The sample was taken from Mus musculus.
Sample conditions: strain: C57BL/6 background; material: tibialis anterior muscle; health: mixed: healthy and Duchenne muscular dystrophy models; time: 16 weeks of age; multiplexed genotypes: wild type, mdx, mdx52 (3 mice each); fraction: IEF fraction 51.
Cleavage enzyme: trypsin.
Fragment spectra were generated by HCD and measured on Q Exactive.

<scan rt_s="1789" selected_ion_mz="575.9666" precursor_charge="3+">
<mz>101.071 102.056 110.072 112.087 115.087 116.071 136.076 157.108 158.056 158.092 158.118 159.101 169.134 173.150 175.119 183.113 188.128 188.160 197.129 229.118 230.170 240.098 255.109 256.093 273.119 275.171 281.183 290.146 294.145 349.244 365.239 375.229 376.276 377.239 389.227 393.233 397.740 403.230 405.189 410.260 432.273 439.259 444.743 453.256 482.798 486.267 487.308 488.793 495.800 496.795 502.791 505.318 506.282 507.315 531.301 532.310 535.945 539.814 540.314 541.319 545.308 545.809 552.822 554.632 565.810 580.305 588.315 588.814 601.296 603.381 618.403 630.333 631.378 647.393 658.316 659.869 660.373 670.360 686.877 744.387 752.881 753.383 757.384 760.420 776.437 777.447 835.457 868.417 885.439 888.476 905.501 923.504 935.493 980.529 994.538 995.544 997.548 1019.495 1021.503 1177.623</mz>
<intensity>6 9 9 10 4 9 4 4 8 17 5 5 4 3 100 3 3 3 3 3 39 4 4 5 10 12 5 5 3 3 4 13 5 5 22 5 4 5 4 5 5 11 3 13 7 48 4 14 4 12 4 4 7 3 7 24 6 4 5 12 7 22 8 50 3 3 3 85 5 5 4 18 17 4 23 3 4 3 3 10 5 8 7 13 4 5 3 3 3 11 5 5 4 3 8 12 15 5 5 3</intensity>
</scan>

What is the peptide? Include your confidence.
[TMT6plex]-YRVEQVGDM[Oxidation]IDR - 99%

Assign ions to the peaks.
immonium Q at 101.071, immonium E at 102.056, immonium R-NH3 at 112.087, immonium Y at 136.076, y1-H2O+ at 157.108, y1-NH3+ at 158.092, y1+ at 175.119, int. VE at 229.118, intact tag at 230.170, y2-NH3+ at 273.119, b2++ at 275.171, y2+ at 290.146, a1+ at 365.239, b4++ at 389.227, b1+ at 393.233, y3+ at 403.230, b5-NH3++ at 444.743, b5++ at 453.256, y4-CH4SO+ at 486.267, b6++ at 502.791, b7++ at 531.301, b2-NH3+ at 532.310, parent-CH4SO+++ at 554.632, b8-NH3++ at 580.305, b8++ at 588.814, y5-CH4SO+ at 601.296, b3-NH3+ at 631.378, y6-CH4SO+ at 658.316, y7-CH4SO+ at 757.384, b4-NH3+ at 760.420, b4+ at 777.447, y8-CH4SO+ at 885.439, b5-NH3+ at 888.476, b5+ at 905.501

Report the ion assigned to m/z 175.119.
That's y1+ at m/z 175.119, in other words the last residue (R), charge 1+.

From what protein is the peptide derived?
Exocyst complex component 7 (Exoc7, O35250), residues 680 to 691; number of other genes with the same peptide: 1.

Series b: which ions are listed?
b1, b2, b4, b5, b6, b7 and b8.